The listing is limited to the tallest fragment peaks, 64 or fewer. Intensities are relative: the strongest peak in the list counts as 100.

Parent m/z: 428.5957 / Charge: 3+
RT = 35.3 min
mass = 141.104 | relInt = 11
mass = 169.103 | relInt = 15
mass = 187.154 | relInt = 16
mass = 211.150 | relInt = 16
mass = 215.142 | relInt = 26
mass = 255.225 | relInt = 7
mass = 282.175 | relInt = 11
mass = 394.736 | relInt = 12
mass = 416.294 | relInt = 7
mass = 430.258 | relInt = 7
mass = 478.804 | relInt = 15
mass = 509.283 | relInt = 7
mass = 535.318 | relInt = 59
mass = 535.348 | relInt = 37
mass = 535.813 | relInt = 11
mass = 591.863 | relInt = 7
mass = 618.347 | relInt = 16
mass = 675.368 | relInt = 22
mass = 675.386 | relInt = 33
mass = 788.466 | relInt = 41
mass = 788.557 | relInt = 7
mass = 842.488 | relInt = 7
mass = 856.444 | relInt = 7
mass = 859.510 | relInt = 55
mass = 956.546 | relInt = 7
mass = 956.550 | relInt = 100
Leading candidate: TLLPALGSDKIR
Probability correct: 99%
Chemical formula: C57H102N16O17 | Monoisotopic mass: 1282.7609 Da | Precursor error: +3.4 ppm | Bond coverage: 8 of 11 | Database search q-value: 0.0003 | Neutral mass: 1282.765 Da | Order not shown by the fragments: S8-D9, K10-R12
What each peak is: 416.294 [y3 +KIR]; 618.347 [y5 +SD]; 675.386 [y6 +G]; 788.466 [y7 +L]; 394.736 [y7^2]; 859.510 [y8 +A]; 430.258 [y8^2]; 956.550 [y9 +P]; 535.318 [y10^2 +L]; 591.863 [y11^2 +L]; 215.142 [b2 +TL]; 842.488 [y8-17]; 535.813 [y10^2 iso1]

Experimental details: Species listed for the study: Arabidopsis thaliana and Zea mays. Digestion was done with trypsin. The data come from TripleTOF 5600.